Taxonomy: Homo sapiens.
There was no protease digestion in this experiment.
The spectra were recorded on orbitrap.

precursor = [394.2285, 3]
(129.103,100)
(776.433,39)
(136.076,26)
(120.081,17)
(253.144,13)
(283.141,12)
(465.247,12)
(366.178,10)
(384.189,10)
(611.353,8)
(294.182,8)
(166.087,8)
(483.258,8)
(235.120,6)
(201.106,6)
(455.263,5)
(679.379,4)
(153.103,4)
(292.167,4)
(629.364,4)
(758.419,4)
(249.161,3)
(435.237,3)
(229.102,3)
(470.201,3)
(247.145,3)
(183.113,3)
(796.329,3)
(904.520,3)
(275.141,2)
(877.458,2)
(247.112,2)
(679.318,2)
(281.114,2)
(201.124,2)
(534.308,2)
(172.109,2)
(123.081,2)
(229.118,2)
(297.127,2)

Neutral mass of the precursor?
It comes to 1179.664 Da, via (m/z − 1.00728) × 3.

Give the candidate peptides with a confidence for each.
IYKPGQTVKF (prob. 0.99)

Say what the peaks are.
120.08	F immonium
136.08	Y immonium
166.09	y1
249.16	a2
283.14	int PGQ
294.18	y2
384.19	int PGQT
483.26	int PGQTV
611.35	int PGQTVK
679.38	y6
758.42	y7-H2O
776.43	y7
904.52	y8

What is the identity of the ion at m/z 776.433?
The m/z 776.433 peak is y7, meaning the last 7 residues (PGQTVKF), charge 1+.

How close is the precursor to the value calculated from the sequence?
We calculate m/z 394.2290, so the error is -1.3 ppm.